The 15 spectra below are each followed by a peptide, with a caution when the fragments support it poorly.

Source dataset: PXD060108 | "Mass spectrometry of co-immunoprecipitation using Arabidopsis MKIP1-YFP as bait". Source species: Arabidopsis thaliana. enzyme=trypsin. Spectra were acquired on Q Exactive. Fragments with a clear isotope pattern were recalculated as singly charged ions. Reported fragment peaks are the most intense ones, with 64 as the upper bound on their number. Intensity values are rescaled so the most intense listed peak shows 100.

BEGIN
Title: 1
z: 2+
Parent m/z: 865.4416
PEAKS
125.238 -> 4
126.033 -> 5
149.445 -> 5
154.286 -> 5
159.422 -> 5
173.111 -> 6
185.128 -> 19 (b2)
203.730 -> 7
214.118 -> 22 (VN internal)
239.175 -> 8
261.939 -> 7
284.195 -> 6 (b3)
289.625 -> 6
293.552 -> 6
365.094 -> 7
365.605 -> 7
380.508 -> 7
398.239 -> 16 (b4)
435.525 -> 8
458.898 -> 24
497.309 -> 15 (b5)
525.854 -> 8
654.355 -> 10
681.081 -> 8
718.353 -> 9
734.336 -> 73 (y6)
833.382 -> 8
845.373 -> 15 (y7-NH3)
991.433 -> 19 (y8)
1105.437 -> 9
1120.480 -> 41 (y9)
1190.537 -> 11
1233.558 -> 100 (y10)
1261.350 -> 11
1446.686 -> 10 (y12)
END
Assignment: ALVNVLEEQPTEEMK
Confidence in the match: 0.99
Mods: none
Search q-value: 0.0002
Residues the ladder does not order: A1-L2, E8-Q9, P10-K15

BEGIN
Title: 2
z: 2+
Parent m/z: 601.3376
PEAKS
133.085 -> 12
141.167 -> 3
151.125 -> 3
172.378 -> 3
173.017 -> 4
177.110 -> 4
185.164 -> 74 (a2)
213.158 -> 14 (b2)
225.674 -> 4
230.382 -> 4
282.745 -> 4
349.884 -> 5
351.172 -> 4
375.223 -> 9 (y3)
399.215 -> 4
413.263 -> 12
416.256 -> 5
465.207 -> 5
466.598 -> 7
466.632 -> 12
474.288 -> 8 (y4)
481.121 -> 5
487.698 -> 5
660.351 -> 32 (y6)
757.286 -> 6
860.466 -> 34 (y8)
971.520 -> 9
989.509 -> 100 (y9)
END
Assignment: VIESLGEVLDK
Confidence in the match: 0.99
Mods: none
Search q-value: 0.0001
Residues the ladder does not order: V1-I2, S4-L5, G6-E7, L9-K11

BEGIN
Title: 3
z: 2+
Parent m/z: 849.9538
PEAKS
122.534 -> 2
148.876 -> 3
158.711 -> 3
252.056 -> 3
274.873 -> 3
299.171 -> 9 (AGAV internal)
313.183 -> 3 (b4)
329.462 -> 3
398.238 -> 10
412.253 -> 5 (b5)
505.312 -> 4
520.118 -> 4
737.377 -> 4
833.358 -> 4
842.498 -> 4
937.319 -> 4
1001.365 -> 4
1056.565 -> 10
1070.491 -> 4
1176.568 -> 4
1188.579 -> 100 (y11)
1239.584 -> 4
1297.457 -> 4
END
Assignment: IAGAVVPLSESESGVQR
Confidence in the match: 0.60
Not ruled out: other [0.40]

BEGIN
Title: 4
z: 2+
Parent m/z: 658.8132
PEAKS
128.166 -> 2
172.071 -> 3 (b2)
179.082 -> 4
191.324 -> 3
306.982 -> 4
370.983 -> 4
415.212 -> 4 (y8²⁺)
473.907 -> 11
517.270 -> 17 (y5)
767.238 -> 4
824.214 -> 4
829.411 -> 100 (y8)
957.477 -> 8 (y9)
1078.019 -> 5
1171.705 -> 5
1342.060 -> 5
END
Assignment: NGSTQPNTPSSAR
Confidence in the match: 0.90
Mods: none
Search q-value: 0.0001
Residues the ladder does not order: N1-G2, S3-T4, P6-T8, P9-R13

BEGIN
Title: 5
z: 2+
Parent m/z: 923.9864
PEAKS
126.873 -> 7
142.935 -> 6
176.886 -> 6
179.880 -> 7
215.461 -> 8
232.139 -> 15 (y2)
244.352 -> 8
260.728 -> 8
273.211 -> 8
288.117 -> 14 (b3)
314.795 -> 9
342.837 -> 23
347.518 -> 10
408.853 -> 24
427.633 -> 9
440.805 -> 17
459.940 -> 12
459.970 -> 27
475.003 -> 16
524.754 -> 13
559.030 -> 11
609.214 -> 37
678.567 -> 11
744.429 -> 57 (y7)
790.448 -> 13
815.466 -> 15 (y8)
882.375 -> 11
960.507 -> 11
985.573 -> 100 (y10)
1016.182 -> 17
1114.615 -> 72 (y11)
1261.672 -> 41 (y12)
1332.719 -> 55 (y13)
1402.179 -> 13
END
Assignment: TGEQVAFEGIASAIIQGR
Confidence in the match: 0.90
Mods: none
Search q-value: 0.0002
Residues the ladder does not order: T1-E3, Q4-V5, G9-I10, S12-Q16, G17-R18

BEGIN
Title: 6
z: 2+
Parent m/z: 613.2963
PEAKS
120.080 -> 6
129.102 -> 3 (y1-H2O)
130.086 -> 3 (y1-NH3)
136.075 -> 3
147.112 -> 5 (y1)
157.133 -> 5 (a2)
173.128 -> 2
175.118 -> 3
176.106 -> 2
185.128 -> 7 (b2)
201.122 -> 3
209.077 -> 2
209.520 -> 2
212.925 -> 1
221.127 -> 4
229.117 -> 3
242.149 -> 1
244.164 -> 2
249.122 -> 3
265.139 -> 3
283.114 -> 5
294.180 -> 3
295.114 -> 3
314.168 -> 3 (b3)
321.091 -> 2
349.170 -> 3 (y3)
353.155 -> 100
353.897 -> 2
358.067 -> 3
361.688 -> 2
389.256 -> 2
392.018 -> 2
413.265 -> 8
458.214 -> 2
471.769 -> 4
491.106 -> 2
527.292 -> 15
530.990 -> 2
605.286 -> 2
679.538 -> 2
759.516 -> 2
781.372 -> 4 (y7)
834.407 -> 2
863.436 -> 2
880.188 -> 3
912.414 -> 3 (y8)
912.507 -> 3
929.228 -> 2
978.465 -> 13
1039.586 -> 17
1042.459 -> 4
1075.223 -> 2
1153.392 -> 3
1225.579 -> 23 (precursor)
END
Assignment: LAEMSM[+15.9949]VVSDK
Confidence in the match: 0.85
Not ruled out: other [0.15]
Mods: oxidation on M6
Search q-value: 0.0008
Residues the ladder does not order: L1-A2, S5-V8, S9-D10

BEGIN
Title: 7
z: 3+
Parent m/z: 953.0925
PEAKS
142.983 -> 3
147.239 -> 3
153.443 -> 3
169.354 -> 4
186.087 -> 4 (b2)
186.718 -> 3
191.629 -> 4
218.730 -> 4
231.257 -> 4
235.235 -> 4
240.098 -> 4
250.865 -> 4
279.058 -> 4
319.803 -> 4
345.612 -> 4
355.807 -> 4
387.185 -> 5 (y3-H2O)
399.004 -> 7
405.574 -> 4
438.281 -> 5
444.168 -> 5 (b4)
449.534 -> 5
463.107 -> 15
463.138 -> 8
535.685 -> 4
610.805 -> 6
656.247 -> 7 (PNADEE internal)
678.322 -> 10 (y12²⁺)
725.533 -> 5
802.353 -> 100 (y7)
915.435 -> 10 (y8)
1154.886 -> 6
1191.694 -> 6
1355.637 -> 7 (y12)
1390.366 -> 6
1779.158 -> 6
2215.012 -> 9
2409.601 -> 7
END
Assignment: ANEELTESQQQEDPSQQLPNADEEK
Confidence in the match: 0.60
Not ruled out: other [0.40]

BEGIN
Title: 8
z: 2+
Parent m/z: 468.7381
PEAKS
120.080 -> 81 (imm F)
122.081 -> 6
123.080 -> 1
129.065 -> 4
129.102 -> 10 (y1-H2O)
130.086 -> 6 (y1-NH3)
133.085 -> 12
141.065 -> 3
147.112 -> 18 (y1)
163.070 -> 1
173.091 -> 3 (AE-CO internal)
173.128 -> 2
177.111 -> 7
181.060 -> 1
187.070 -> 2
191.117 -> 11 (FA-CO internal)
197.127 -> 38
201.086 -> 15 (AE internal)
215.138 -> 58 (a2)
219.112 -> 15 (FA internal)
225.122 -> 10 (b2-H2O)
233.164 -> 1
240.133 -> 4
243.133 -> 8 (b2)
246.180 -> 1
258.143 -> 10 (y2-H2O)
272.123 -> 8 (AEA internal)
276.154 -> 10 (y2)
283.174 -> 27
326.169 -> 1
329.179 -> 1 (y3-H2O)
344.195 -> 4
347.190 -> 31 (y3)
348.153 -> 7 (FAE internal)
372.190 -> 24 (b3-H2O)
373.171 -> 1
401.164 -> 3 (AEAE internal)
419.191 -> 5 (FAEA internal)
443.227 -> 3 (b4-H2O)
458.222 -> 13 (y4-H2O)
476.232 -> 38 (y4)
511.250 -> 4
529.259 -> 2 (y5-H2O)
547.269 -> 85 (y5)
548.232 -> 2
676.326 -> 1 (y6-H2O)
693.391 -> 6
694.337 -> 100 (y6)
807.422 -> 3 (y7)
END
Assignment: ELFAEAEK
Confidence in the match: 0.99
Mods: none
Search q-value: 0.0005
Residues the ladder does not order: none

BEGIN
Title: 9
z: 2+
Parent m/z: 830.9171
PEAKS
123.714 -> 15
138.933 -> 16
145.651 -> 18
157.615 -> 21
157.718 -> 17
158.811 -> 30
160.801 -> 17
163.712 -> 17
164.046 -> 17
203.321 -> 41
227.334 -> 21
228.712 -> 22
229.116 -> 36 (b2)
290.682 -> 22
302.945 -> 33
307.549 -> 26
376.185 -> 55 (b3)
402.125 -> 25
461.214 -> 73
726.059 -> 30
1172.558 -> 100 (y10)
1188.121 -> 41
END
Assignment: VEFLPLGFDEFYGK
Confidence in the match: 0.60
Not ruled out: other [0.40]

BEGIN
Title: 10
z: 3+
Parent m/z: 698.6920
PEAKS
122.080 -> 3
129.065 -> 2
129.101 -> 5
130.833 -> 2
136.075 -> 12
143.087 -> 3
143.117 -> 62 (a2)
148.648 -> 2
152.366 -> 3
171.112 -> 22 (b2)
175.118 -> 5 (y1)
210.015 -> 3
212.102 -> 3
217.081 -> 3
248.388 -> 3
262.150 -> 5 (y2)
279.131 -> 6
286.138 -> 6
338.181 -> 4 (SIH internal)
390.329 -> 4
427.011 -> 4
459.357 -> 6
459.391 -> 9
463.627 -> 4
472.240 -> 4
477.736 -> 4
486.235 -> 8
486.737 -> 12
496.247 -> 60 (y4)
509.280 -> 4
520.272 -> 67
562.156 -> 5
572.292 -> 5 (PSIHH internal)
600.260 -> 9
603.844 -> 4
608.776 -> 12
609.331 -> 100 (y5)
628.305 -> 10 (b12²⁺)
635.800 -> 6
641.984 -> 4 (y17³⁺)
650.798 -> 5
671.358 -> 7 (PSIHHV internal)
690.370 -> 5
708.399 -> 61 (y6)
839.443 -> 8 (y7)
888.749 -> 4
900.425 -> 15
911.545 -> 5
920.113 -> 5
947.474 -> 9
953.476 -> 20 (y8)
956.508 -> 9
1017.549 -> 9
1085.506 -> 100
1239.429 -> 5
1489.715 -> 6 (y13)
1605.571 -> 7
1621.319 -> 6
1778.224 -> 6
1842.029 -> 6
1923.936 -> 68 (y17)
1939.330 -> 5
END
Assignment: GLPSIHHVNDANMVISFSR
Confidence in the match: 0.99
Mods: none
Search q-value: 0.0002
Residues the ladder does not order: G1-L2, P3-H6, H7-A11, S16-F17

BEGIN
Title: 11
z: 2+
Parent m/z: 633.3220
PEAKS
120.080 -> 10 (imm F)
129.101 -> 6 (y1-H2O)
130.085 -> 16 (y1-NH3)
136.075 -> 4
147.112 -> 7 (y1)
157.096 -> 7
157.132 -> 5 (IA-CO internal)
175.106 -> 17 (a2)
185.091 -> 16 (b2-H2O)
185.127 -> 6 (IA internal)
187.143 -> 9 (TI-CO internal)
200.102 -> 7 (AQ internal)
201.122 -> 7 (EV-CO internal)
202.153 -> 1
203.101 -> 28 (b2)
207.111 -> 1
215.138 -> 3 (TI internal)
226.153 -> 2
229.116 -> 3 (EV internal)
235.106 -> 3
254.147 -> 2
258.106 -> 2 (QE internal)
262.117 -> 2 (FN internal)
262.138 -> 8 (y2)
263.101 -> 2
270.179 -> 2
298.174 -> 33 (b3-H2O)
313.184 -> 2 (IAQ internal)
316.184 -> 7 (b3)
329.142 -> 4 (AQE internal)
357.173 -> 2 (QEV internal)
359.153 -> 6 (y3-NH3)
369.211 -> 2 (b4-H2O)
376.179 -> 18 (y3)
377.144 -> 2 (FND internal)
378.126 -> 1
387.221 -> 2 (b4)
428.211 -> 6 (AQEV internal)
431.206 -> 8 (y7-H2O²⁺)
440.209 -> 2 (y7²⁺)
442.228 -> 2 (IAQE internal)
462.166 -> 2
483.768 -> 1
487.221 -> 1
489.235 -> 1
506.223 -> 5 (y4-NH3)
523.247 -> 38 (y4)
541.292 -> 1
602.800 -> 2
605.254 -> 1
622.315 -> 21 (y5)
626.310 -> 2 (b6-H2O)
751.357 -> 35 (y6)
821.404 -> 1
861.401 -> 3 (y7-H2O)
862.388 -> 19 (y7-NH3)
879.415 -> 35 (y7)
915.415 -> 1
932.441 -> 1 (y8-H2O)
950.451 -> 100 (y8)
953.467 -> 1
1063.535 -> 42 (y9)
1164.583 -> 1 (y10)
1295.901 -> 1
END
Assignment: TTIAQEVFNDK
Confidence in the match: 0.99
Mods: none
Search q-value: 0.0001
Residues the ladder does not order: none

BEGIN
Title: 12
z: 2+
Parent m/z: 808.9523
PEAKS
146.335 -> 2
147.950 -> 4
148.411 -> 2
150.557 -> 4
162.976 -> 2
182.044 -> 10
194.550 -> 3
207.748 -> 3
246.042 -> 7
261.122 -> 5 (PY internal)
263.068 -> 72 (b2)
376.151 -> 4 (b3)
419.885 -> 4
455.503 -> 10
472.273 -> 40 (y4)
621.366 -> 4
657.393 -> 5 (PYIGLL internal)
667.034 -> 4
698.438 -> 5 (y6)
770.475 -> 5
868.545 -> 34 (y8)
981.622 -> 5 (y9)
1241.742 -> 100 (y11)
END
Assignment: DM[+15.9949]IPYIGLLLPEVK
Confidence in the match: 0.90
Mods: oxidation on M2
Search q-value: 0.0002
Residues the ladder does not order: D1-M2, P4-Y5, G7-L8, P11-K14

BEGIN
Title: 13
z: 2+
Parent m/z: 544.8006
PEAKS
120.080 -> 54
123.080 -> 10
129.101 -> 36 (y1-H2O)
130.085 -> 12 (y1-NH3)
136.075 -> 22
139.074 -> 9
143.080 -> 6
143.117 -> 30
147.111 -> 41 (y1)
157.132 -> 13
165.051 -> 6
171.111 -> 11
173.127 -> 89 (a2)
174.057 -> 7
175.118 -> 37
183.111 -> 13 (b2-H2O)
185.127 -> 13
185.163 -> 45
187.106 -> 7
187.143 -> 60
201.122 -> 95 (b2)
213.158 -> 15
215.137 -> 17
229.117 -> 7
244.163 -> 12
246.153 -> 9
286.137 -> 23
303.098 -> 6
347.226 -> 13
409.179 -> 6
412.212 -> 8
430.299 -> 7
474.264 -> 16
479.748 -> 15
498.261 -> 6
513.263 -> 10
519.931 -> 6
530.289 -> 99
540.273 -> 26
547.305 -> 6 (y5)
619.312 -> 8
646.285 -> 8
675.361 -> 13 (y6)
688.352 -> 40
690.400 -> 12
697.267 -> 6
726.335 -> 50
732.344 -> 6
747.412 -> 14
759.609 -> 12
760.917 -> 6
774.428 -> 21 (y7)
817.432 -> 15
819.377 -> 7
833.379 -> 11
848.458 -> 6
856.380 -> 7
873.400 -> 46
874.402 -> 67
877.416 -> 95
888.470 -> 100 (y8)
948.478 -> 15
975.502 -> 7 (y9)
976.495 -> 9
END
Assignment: LSNVQSALEK
Confidence in the match: 0.99
Mods: none
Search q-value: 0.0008
Residues the ladder does not order: S6-E9

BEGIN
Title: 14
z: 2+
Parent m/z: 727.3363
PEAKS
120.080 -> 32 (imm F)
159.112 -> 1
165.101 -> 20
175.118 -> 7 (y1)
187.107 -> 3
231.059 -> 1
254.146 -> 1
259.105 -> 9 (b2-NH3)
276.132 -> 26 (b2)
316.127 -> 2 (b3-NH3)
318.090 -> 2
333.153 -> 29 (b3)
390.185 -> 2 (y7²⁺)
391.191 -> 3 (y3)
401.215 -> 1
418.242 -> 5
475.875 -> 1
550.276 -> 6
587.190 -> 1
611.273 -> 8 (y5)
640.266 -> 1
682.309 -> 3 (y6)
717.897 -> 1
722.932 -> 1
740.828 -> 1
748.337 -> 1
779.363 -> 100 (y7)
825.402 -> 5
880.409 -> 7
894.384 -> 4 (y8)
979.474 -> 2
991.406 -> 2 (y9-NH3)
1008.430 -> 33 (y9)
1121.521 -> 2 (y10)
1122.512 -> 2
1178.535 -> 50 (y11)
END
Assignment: FQGINDPAGYSER
Confidence in the match: 0.99
Mods: none
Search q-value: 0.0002
Residues the ladder does not order: F1-Q2, G9-Y10, S11-E12

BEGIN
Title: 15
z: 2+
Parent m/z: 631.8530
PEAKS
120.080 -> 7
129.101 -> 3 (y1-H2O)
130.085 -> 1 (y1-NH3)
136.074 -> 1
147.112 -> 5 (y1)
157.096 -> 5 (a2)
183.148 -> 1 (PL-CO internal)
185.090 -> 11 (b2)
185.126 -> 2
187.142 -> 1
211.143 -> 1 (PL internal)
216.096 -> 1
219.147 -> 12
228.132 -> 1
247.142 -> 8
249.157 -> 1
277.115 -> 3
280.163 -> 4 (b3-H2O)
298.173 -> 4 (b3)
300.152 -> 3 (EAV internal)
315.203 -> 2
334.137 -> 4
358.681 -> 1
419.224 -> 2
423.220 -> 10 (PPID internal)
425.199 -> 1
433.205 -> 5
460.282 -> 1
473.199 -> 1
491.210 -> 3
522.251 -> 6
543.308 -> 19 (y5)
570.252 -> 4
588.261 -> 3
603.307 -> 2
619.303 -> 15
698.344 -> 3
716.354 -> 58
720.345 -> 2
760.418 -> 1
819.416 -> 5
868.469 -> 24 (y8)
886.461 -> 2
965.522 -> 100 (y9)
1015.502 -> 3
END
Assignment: SPLPPIDPEAVK
Confidence in the match: 0.90
Mods: none
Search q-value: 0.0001
Residues the ladder does not order: S1-P2, P5-D7, P8-V11